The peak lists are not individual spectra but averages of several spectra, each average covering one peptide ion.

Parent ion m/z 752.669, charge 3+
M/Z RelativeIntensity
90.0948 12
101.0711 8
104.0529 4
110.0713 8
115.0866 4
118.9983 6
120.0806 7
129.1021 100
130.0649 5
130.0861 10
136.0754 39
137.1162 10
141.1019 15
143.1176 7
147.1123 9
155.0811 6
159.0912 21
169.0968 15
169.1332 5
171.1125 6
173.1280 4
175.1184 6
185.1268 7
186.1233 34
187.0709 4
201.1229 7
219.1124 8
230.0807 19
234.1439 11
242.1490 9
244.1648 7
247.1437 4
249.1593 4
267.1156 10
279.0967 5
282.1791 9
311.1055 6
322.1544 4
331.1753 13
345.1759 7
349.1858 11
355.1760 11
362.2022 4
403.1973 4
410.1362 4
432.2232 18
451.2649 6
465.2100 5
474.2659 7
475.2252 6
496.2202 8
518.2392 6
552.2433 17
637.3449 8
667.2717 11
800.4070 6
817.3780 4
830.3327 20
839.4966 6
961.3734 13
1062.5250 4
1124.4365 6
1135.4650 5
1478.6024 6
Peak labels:
147.1123	y1
234.1439	y2
362.2022	y3
465.2100	y4
552.2433	y5
667.2717	y6
830.3327	y7
961.3734	y8
1124.4365	y9
1478.6024	y12
186.1233	b2
349.1858	b3
496.2202	b4
129.1021	y1-H2O
130.0861	y1-NH3
345.1759	y3-NH3
169.0968	b2-NH3
331.1753	b3-H2O
432.2232	b4-CH4SO
355.1760	internal PAW
410.1362	internal MYD
451.2649	internal PGKPA
518.2392	internal PAWY
637.3449	internal PGKPAW
101.0711	Q immonium
104.0529	M immonium
136.0754	Y immonium
159.0912	W immonium
Call: GKYM(ox)PGKPAWYMYDSCQSK, 0.99
Mods: oxidation on M4 | Formula: C101H146N24O29S3 | Explained intensity: 63% | Bond coverage: 13 of 18 | Protein match: Putative acyl-CoA thioester hydrolase YbhC (ybhC, P46130) | Residues: 170-188 | Organism: Escherichia coli

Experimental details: The sample was obtained from Escherichia coli. Fragmented by HCD.